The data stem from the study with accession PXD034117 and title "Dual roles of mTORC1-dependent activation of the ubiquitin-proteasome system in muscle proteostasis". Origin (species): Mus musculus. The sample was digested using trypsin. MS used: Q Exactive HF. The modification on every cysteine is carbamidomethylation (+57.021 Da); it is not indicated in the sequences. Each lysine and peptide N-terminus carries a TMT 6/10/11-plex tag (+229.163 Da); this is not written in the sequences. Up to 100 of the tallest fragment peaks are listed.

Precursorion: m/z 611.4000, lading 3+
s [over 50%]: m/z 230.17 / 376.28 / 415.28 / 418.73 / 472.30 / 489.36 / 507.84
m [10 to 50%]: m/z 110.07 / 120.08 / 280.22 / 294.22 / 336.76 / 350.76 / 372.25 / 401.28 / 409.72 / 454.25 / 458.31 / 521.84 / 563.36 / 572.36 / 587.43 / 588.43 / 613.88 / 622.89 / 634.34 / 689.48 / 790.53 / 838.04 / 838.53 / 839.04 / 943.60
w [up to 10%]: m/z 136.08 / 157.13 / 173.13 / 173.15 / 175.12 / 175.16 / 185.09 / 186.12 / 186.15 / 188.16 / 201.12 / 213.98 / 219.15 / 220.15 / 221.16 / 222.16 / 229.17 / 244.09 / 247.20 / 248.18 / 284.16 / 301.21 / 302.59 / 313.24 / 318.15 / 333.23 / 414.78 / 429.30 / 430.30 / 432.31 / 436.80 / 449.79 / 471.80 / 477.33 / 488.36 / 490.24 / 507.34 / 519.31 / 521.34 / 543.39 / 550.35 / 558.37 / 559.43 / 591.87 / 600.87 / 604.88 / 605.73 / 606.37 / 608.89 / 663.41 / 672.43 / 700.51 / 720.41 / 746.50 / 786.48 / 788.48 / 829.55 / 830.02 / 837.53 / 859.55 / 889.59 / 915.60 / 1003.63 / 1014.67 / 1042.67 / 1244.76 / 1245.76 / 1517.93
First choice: KIENVTTVLK
How sure: 0.99
Other contenders: none close
Formula: C75[13C]12H153N16[15N]3O22
Theoretical neutral mass: 1831.1751 Da
Bonds covered: 9 of 9
Source protein: Titin (Ttn, A2ASS6)
Residues: 5941-5950
Residues whose order the peaks leave open: none
Fragment matches: internal VT-CO = 173.13 | internal VT = 201.12 | whole tag = 230.17 | internal EN = 244.09 | b(1)++ = 294.22 | b(2)++ = 350.76 | y(1)+ = 376.28 | b(3)++ = 415.28 | b(4)++ = 472.30 | y(2)+ = 489.36 | b(5)++ = 521.84 | a(1)+ = 559.43 | b(6)-H2O++ = 563.36 | b(6)++ = 572.36 | b(1)+ = 587.43 | y(3)+ = 588.43 | parent-NH3+++ = 605.73 | b(7)-H2O++ = 613.88 | b(7)++ = 622.89 | b(8)-H2O++ = 663.41 | b(8)++ = 672.43 | y(4)+ = 689.48 | b(2)+ = 700.51 | y(5)+ = 790.53 | b(3)+ = 829.55 | y(6)+ = 889.59 | a(4)+ = 915.60 | b(4)+ = 943.60 | y(7)+ = 1003.63 | a(5)+ = 1014.67 | b(5)+ = 1042.67 | b(7)+ = 1244.76 | y(9)+ = 1245.76